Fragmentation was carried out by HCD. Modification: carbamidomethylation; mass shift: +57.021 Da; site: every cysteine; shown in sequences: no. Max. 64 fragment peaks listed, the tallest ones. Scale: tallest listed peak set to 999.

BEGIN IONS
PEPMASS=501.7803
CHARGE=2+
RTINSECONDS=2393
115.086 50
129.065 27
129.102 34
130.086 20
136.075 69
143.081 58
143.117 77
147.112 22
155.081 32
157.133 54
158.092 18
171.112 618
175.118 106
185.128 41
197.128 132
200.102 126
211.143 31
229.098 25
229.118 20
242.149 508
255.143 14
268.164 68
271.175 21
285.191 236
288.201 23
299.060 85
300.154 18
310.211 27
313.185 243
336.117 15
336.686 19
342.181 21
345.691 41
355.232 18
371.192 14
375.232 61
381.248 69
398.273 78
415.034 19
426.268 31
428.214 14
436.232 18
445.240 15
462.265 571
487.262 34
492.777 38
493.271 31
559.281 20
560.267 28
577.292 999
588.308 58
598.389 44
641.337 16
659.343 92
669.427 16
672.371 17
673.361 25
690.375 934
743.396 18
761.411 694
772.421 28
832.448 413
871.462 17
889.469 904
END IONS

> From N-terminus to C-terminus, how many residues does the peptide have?
10 amino acid residues.

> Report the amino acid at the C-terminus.
R, arginine.

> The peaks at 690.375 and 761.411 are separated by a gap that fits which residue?
That is a gap of 71.036, so it matches alanine (A) (residue mass 71.037).

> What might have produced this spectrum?
LGAALDSSLR (99%)

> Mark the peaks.
y(5) 577.292
y(6) 690.375
y(9) 889.469
y(7) 761.411
b(2) 171.112
y(4) 462.265
b(3) 242.149
y(8) 832.448
b(4) 313.185
a(4) 285.191
GAA internal 200.102
y(1) 175.118
a(5) 398.273
a(2) 143.117
y(3) 375.232
AA internal 143.081
AL-CO internal 157.133
AA-CO internal 115.086
AL internal 185.128
y(6)^2+ 345.691
parent-H2O^2+ 492.777
parent-NH3^2+ 493.271
b(5) 426.268
y(5)-NH3 560.267
GA internal 129.065
y(2) 288.201
y(2)-NH3 271.175
LD internal 229.118
y(5)-H2O 559.281
y(6)-H2O^2+ 336.686
y(9)-H2O^2+ 436.232
ALD internal 300.154
y(1)-NH3 158.092
y(7)-H2O 743.396
y(9)-H2O 871.462
y(9)^2+ 445.240
AALD internal 371.192

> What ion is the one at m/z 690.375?
The ion y(6) accounts for m/z 690.375: the last 6 residues (LDSSLR), charge 1+.

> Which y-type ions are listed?
y1, y2, y3, y4, y5, y6, y7, y8 and y9.

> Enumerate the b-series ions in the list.
b2, b3, b4 and b5.